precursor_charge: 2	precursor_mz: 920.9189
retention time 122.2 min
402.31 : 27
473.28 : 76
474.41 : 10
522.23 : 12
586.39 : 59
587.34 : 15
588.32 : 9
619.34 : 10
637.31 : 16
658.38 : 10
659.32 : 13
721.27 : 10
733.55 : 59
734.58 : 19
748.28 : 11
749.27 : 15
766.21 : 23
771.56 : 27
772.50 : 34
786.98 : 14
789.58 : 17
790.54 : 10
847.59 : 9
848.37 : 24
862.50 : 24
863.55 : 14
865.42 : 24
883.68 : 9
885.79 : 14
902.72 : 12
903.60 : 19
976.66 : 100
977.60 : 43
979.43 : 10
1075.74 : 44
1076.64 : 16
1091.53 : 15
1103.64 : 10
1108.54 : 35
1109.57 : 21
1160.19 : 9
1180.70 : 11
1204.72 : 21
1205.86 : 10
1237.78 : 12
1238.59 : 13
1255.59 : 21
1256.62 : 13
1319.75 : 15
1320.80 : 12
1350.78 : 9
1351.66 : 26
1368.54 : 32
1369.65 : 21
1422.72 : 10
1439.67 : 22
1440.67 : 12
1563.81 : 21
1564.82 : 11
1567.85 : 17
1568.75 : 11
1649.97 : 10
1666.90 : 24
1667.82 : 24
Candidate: (cam)-GYDEDEVNEFLAQVR (prob. 0.60)
Observed mass: 1839.823 Da
Annotated peaks: 402.31 -> y3 | 473.28 -> y4 | 474.41 -> y4 isotope | 522.23 -> b4 | 586.39 -> y5 | 587.34 -> y5 isotope | 619.34 -> b5-H2O | 637.31 -> b5 | 733.55 -> y6 | 734.58 -> y6 isotope | 748.28 -> b6-H2O | 766.21 -> b6 | 862.50 -> y7 | 863.55 -> y7 isotope | 865.42 -> b7 | 976.66 -> y8 | 977.60 -> y8 isotope | 979.43 -> b8 | 1075.74 -> y9 | 1076.64 -> y9 isotope | 1091.53 -> b9-NH3 | 1108.54 -> b9 | 1109.57 -> b9 isotope | 1204.72 -> y10 | 1205.86 -> y10 isotope | 1238.59 -> b10-NH3 | 1255.59 -> b10 | 1256.62 -> b10 isotope | 1319.75 -> y11 | 1320.80 -> y11 isotope | 1351.66 -> b11-NH3 | 1368.54 -> b11 | 1369.65 -> b11 isotope | 1422.72 -> b12-NH3 | 1439.67 -> b12 | 1440.67 -> b12 isotope | 1563.81 -> y13 | 1564.82 -> y13 isotope | 1567.85 -> b13 | 1568.75 -> b13 isotope | 1666.90 -> b14 | 1667.82 -> b14 isotope

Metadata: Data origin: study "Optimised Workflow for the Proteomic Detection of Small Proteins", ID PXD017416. Species: Bacillus subtilis subsp. subtilis str. 168. The sample: strain: 168 trp+; material: cells; extract: trypsin digest; method: LTQ Orbitrap Elite, CID. The enzyme used for digestion was trypsin. These are CID spectra. MS2 resolution: low (0.5 m/z tolerance).